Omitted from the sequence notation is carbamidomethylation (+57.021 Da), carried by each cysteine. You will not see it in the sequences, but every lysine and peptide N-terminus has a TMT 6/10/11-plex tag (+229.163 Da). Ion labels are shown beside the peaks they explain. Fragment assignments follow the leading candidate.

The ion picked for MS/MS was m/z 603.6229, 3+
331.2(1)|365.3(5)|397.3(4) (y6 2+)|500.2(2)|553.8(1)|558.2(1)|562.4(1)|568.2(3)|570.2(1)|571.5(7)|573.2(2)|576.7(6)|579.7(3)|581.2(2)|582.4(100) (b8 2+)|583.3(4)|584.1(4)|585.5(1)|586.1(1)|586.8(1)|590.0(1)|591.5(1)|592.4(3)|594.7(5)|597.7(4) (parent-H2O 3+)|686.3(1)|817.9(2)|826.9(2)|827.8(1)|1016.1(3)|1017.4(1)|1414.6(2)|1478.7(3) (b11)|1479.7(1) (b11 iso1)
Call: AQAWSQDM[+15.9949]AEDRR (strong)
Mods: oxidation on M8; Formula: C71[13C]4H118N23[15N]O26S; Monoisotopic mass: 1807.8474 Da; Precursor error: -0.3 ppm; Bond coverage: 3 of 12; From protein: Cullin-7 (CUL7, Q14999); Residues: 993-1005; Stretches of unproven order: A1-D7, A9-D11

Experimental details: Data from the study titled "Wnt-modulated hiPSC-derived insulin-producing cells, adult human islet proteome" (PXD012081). The specimen is from Homo sapiens. The sample: run type: fraction series; material: hiPSC-derived pancreatic endocrine cells and adult pancreatic islets (mixed in TMT pool); extract: basic pH reversed-phase peptide fraction. Protease for the digest: trypsin. For these measurements the instrument was Orbitrap Fusion and fragmentation was done by CID. The fragment scans are low resolution (about ±0.5 m/z).